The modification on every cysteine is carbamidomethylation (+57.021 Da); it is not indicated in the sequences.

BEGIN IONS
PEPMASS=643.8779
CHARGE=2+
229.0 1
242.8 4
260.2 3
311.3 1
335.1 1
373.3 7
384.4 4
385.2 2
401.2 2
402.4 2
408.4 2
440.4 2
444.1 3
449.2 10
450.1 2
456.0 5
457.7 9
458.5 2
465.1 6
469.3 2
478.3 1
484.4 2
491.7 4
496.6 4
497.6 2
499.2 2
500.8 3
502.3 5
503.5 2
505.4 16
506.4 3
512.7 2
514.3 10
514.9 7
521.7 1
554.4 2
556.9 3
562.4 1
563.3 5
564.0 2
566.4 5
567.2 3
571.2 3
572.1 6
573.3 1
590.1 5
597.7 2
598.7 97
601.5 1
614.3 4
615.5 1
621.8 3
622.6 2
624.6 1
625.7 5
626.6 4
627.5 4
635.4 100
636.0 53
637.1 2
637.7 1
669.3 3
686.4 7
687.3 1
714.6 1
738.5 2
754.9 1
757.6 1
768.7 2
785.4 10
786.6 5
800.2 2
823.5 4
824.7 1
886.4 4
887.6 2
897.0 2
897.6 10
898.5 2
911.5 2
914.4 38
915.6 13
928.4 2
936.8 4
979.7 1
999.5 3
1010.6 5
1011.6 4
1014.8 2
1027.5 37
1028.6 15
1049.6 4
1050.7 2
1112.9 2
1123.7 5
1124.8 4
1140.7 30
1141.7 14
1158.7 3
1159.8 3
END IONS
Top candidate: AWLGP(ox)GTAK(ox)LLK - 0.30
Measured neutral mass: 1285.741 Da
Fragment matches: 260.2 is y2+, 373.3 is y3+, 457.7 is b9++, 505.4 is b10-H2O++, 514.3 is b10++, 897.6 is b9-NH3+, 914.4 is b9+, 915.6 is b9+ isotope, 1010.6 is b10-NH3+, 1027.5 is b10+, 1028.6 is b10+ isotope, 1123.7 is b11-NH3+, 1124.8 is b11-NH3+ isotope, 1140.7 is b11+, 1141.7 is b11+ isotope

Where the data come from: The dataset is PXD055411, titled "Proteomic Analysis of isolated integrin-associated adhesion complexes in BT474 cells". Sample from Homo sapiens. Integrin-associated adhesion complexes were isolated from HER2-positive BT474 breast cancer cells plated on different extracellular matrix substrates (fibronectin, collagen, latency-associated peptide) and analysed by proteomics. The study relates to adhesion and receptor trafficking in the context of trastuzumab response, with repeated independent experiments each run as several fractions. Experimental condition: strain: BT474; material: isolated integrin-associated adhesion complexes. For these measurements the instrument was LTQ FT. Low-resolution MS/MS; allow 0.5 m/z on fragment masses.